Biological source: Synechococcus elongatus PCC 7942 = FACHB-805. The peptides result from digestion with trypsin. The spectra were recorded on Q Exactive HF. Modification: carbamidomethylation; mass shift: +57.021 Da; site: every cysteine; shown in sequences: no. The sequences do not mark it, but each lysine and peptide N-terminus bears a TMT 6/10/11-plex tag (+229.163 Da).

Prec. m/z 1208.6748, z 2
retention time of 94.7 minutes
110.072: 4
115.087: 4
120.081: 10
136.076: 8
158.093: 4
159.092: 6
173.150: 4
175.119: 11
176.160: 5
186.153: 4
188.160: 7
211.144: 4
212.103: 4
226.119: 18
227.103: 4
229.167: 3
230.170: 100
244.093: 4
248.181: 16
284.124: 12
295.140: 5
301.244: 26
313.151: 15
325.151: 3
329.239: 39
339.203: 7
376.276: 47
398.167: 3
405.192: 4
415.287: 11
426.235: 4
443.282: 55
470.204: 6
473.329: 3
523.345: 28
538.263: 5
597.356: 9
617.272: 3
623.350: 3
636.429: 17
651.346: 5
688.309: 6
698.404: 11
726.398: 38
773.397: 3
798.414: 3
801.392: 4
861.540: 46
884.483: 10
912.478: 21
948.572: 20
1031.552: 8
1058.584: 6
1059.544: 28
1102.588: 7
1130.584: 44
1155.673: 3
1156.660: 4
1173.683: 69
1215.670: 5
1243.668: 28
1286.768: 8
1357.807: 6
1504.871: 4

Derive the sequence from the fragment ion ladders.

The uncharged mass of the precursor at m/z 1208.6748 (2+) is 2415.335 Da.

Here is the y series, read from the C-terminus and starting from water plus a proton (19.018):
y1 376.276: +357.258 = K(+229.16)
y2 523.345: +147.069 = F
y3 636.429: +113.084 = L/I
y5 861.540: +225.111 = tentatively P + Q, order unknown
y6 948.572: +87.032 = S
y8 1173.683: +225.111 = tentatively P + Q, order unknown
y9 1286.768: +113.085 = L/I
y10 1357.807: +71.039 = A
y11 1504.871: +147.064 = F
MH+ exceeds the last y ion by 911.47, corresponding to a stretch of undetermined residues

The b ions, taken from the N-terminus, build up from a proton (1.007):
b1 329.239: +328.232 = V with the terminal +229.16
b2 443.282: +114.043 = N
b4 597.356: +154.074 = tentatively G + P, order unknown
b5 726.398: +129.042 = E
b6 912.478: +186.080 = W
b7 1059.544: +147.066 = F
b8 1130.584: +71.040 = A
b9 1243.668: +113.084 = L/I

From these steps alone: VN<154.074>EWFAL<225.111>S<225.111>LFK. Any L could be I.

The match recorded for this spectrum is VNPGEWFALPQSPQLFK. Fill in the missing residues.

154.074 Da is PG, whose residues add up to 154.074.
225.111 Da is PQ, whose residues add up to 225.111.
225.111 Da is PQ, whose residues add up to 225.111.
Total: 2415.336 Da calculated, 2415.335 Da from the precursor.

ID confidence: near certain, 99%
Assigned peaks:
F immonium 120.081
W immonium 159.092
int(LP) 211.144
int(NP) 212.103
int(PQ) 226.119
tag ion 230.170
int(PGE) 284.124
int(PQS-H2O) 295.140
a1 301.244
int(PQS) 313.151
b1 329.239
int(LPQ) 339.203
y1 376.276
int(NPGE) 398.167
int(WFA) 405.192
a2 415.287
int(LPQS) 426.235
b2 443.282
int(PGEW) 470.204
y2 523.345
int(PQSPQ) 538.263
b4 597.356
int(PGEWF) 617.272
y3 636.429
int(PQSPQL) 651.346
int(PGEWFA) 688.309
a5 698.404
b5 726.398
y5 861.540
a6 884.483
b6 912.478
y6 948.572
a7 1031.552
b7 1059.544
a8 1102.588
b8 1130.584
y8-H2O 1155.673
y8-NH3 1156.660
y8 1173.683
a9 1215.670
b9 1243.668
y9 1286.768
y10 1357.807
y11 1504.871